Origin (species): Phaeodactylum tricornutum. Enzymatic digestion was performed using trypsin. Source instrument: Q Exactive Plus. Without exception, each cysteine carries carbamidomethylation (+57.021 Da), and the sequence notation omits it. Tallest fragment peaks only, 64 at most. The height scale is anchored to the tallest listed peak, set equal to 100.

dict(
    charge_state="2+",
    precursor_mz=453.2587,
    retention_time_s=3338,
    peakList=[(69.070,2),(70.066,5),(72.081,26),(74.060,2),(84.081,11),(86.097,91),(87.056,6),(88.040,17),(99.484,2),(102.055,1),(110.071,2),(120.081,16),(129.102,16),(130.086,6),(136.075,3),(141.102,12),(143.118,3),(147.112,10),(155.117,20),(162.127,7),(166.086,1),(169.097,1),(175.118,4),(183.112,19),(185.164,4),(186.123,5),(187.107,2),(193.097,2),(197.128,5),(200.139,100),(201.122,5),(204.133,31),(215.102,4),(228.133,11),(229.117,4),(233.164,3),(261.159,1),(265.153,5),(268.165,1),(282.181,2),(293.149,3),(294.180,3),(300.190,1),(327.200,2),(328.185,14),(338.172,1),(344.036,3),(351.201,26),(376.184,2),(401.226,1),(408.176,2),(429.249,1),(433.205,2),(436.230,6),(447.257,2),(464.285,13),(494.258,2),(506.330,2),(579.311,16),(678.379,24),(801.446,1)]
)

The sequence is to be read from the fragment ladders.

The precursor appears at m/z 453.2587 with charge 2+; its neutral mass is 904.503 Da.

The y ladder begins at 19.018 (water plus a proton) and is read from the C-terminus:
y1 147.112: +128.094 = K
y2 204.133: +57.021 = G
y3 351.201: +147.068 = F
y4 464.285: +113.084 = L/I
y5 579.311: +115.026 = D
y6 678.379: +99.068 = V
Step from the final y ion to the whole peptide (MH+): 227.13 = a mass that would fit A + R, or L/I + N, or Q + V

From the N-terminus, the b series, with one proton (1.007) as its origin:
b2 228.133: +227.126 = a mass that would fit A + R, or L/I + N, or Q + V
b3 327.200: +99.067 = V

That gives <gap 227.126>VDLFGK; these steps do not settle the rest. L is written for L/I.

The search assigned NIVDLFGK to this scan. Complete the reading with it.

Gap 227.126 -> NI (227.127)
Peptide mass: 904.502 Da (calculated).

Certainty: secure
Ion assignments: 200.139 = a2, 86.097 = imm. L/I, 204.133 = y2, 351.201 = y3, 72.081 = imm. V, 678.379 = y6, 88.040 = imm. D, 120.081 = imm. F, 579.311 = y5, 129.102 = y1-H2O, 328.185 = IVD internal, 464.285 = y4, 228.133 = b2, 84.081 = imm. K-NH3, 147.112 = y1, 87.056 = a1, 130.086 = y1-NH3, 186.123 = y2-H2O, 201.122 = DL-CO internal, 215.102 = VD internal, 229.117 = DL internal, 233.164 = LF-CO internal, 187.107 = y2-NH3, 376.184 = DLF internal, 327.200 = b3, 447.257 = y4-NH3, 433.205 = DLFG internal, 261.159 = LF internal